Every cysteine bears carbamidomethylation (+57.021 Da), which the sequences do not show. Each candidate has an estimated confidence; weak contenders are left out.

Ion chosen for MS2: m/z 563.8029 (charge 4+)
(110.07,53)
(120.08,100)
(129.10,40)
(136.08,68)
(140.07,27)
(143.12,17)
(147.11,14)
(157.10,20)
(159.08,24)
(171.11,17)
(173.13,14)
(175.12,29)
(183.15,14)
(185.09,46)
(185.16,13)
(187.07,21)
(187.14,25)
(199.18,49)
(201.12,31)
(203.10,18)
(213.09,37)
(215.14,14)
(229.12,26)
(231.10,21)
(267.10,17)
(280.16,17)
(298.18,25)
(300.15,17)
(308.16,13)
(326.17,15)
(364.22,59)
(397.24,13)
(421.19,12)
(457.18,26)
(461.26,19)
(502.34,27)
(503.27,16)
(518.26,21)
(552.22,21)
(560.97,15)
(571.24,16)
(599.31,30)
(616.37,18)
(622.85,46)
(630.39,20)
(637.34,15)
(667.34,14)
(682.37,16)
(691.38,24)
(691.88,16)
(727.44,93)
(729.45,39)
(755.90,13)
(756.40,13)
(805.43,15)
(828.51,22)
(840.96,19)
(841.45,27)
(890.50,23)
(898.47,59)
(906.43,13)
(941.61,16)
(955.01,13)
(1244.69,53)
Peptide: ETLLDAVEHPEKYPQLTIR
Chance of being right: 0.99
Modified residues: none
Formula: C101H162N26O32
Monoisotopic mass: 2251.1848 Da
Cleavages seen: 13 of 18
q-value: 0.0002
Neutral mass: 2251.182 Da
Order taken from the database: E1-T2, P10-K12, L16-I18
Fragment matches:
175.12	y1
502.34	y4
630.39	y5
727.44	y6
364.22	y6++
890.50	y7
1244.69	y10
622.85	y10++
691.38	y11++
461.26	y11+++
755.90	y12++
805.43	y13++
840.96	y14++
560.97	y14+++
898.47	y15++
599.31	y15+++
955.01	y16++
231.10	b2
682.37	y11-H2O++
213.09	b2-H2O
326.17	b3-H2O
203.10	a2
143.12	internal AV-CO
159.08	internal DA-CO
171.11	internal AV
187.07	internal DA
187.14	internal TL-CO
201.12	internal LD-CO
215.14	internal TL
229.12	internal LD
300.15	internal LDA
518.26	internal PEKY
110.07	imm. H
136.08	imm. Y
756.40	y12++ isotope

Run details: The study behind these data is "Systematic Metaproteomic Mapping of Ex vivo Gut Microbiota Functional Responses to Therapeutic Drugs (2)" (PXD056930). Conditions of this sample: organism: human gut metagenome; material: feces (ex vivo cultured gut microbiota). The proteins had been digested by trypsin. Run on Orbitrap Exploris 480, fragmented with HCD.